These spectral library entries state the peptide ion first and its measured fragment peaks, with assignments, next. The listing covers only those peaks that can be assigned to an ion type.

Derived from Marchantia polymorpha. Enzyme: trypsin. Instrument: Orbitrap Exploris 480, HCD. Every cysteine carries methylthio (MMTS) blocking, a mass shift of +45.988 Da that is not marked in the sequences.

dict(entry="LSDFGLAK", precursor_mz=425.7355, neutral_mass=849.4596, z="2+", mass_to_charge=[120.081, 129.102, 130.086, 143.118, 147.113, 171.112, 173.128, 183.112, 200.139, 201.123, 203.066, 205.096, 218.150, 235.107, 263.102, 316.148, 318.181, 320.123, 331.233, 350.134, 388.254, 389.218, 407.155, 433.207, 492.243, 502.230, 520.239, 535.322, 650.352, 719.372, 737.381], intensity=[761, 1356, 336, 162, 746, 186, 10000, 349, 303, 4602, 126, 148, 1594, 175, 242, 449, 346, 934, 449, 181, 780, 130, 1007, 235, 537, 176, 519, 1753, 765, 259, 4189], label=["imm F", "y_1-H2O", "y_1-NH3", "internal-GL-CO", "y_1", "internal-GL", "a_2", "b_2-H2O", "y_2-H2O", "b_2", "internal-SD", "internal-FG", "y_2", "internal-DF-CO", "internal-DF", "b_3", "internal-FGL", "internal-DFG", "y_3", "internal-SDF", "y_4", "internal-FGLA", "internal-SDFG", "internal-DFGL", "a_5", "b_5-H2O", "b_5", "y_5", "y_6", "y_7-H2O", "y_7"])
Match confidence: fairly confident, 90%
Other candidates: ISDFGLAK (doubtful, 10%)

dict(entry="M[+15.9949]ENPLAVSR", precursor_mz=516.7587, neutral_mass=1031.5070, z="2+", mass_to_charge=[171.113, 175.119, 183.149, 211.144, 212.103, 213.087, 245.125, 249.090, 259.074, 262.151, 277.085, 282.180, 321.700, 325.186, 327.130, 344.192, 361.219, 373.118, 374.101, 381.250, 391.128, 396.224, 415.231, 432.256, 484.761, 508.246, 545.339, 624.381, 625.370, 642.392, 739.410, 756.435, 867.467, 885.479], intensity=[206, 1130, 321, 197, 302, 904, 360, 1707, 1356, 1194, 2681, 588, 911, 207, 1129, 238, 1123, 251, 232, 356, 1487, 189, 170, 2659, 227, 226, 1159, 236, 341, 10000, 459, 3896, 364, 1207], label=["internal-AV", "y_1", "internal-PL-CO", "internal-PL", "internal-NP", "b_2-CH4SO", "y_2-NH3", "a_2", "b_2-H2O", "y_2", "b_2", "internal-PLA", "y_6^2", "internal-NPL", "b_3-CH4SO", "y_3-NH3", "y_3", "b_3-H2O", "b_3-NH3", "internal-PLAV", "b_3", "internal-NPLA", "y_4-NH3", "y_4", "p-CH4SO^2", "p-NH3^2", "y_5", "y_6-H2O", "y_6-NH3", "y_6", "y_7-NH3", "y_7", "y_8-H2O", "y_8"])
Match confidence: confident, 99%